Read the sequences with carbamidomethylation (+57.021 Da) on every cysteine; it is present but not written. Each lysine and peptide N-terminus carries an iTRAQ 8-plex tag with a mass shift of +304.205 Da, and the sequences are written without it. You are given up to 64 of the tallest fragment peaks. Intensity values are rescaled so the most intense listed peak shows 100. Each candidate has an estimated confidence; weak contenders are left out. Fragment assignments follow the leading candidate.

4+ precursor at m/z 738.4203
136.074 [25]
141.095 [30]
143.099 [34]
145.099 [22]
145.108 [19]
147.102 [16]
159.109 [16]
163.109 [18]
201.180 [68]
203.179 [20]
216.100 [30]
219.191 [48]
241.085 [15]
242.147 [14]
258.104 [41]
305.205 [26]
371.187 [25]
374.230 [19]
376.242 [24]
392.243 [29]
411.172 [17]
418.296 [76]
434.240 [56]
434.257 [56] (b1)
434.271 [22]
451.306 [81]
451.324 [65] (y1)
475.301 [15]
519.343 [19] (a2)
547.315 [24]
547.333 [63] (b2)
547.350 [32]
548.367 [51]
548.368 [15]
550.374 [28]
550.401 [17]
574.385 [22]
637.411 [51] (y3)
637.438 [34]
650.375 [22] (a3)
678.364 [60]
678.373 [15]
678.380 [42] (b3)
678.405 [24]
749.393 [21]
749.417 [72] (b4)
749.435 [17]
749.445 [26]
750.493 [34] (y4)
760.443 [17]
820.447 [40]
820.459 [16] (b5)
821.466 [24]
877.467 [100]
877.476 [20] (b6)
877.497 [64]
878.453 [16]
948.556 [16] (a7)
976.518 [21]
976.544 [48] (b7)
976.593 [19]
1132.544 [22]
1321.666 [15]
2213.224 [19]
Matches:
1. ELMAAGVSQEAVQELLQVLSVK [high, 90%]
Precursor error: -5.1 ppm | Explained intensity: 25% | Bond coverage: 10 of 21 | Source protein: histidine--tRNA ligase (Ahy_B06g082561, A0A444YNQ3) | Order taken from the database: S8-V18, S20-V21

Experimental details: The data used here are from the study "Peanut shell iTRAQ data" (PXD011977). Sample organism: Arachis hypogaea. Sample conditions: run type: fraction series; material: shell; extract: high-pH reversed-phase peptide fraction; itraq channels: mixed treatment conditions. Digestion protease: trypsin. Acquisition was done on TripleTOF 5600.